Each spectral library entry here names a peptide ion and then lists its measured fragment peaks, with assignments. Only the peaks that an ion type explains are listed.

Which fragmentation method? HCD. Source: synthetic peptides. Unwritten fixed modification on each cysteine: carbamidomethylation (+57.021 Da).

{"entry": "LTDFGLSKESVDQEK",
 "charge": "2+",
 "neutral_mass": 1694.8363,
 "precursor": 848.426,
 "ions": [[276.155, 100, "y2"], [129.102, 58, "y1-H2O"], [839.918, 57, "p-NH3²⁺"], [683.849, 45, "y12²⁺"], [741.359, 41, "y13²⁺"], [791.884, 28, "y14²⁺"], [1049.518, 28, "y9"], [962.482, 26, "y8"], [1420.685, 25, "b13"], [147.113, 24, "y1"], [1219.622, 23, "y11"], [258.144, 23, "y2-H2O"], [734.376, 21, "b7"], [330.167, 20, "b3"], [1292.652, 18, "b12"], [1202.600, 16, "y11-NH3"], [834.401, 16, "y7"]]}
Probability: 0.99

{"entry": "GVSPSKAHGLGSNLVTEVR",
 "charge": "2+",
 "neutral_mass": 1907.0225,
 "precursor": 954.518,
 "ions": [[1144.621, 100, "y11"], [1281.688, 72, "y12"], [274.186, 67, "y2"], [129.102, 62, "a2"], [1353.727, 58, "y13 M+1"], [1352.721, 57, "y13"], [313.188, 51, "PSK internal"], [175.119, 45, "y1"], [185.092, 44, "SP internal"], [641.345, 42, "y12²⁺"], [609.335, 37, "b7-H2O"], [1087.602, 33, "y10"], [157.097, 31, "b2"], [216.134, 26, "a3"], [974.522, 25, "y9"], [110.071, 21, "immonium H"], [244.128, 17, "b3"]]}
Probability: 0.99